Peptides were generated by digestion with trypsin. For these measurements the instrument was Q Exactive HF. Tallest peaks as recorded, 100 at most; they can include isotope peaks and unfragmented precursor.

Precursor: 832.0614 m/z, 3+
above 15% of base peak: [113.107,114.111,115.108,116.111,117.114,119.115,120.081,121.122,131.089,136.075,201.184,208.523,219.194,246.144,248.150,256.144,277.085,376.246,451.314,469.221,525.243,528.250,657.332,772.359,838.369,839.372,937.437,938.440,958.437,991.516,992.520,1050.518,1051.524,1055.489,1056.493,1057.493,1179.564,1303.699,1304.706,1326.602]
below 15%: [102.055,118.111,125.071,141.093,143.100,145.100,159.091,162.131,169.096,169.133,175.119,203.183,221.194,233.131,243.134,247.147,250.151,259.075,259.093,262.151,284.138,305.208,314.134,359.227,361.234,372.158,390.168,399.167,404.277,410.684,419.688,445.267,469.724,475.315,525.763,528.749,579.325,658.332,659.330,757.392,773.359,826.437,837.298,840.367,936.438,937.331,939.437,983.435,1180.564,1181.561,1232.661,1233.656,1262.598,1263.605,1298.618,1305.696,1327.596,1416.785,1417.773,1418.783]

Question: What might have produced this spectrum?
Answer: (+304.21)-AC(+45.99)PTDVLEM(+15.99)IPWDGC(+45.99)K(+304.21)
Reliability: firm
Lower-ranked matches: none close

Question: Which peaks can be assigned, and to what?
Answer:
102.055,immonium E
113.107,reporter ion
114.111,reporter ion
115.108,reporter ion
116.111,reporter ion
117.114,reporter ion
118.111,reporter ion
119.115,reporter ion
121.122,reporter ion
159.091,immonium W
305.208,intact tag
314.134,internal PTD
372.158,internal LEM(+15.99)-H2O
376.246,b(1)
390.168,internal LEM(+15.99)
399.167,internal PWD
451.314,y(1)
525.243,b(2)
528.250,y(6)++
528.749,y(6)++ M+1
657.332,y(3)
658.332,y(3) M+1
659.330,y(3) M+2
772.359,y(4)
773.359,y(4) M+1
838.369,b(5)
839.372,b(5) M+1
937.437,b(6)
938.440,b(6) M+1
939.437,b(6) M+2
958.437,y(5)
1050.518,b(7)
1051.524,b(7) M+1
1055.489,y(6)
1056.493,y(6) M+1
1057.493,y(6) M+2
1179.564,b(8)
1180.564,b(8) M+1
1181.561,b(8) M+2
1262.598,b(9)-CH4SO
1263.605,b(9)-CH4SO M+1
1326.602,b(9)
1327.596,b(9) M+1

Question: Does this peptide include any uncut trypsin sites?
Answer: Missed cleavages: none.

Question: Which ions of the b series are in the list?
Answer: b1, b2, b5, b6, b7, b8 and b9.

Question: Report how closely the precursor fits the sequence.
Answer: The expected m/z is 832.0638, making the error -2.9 ppm.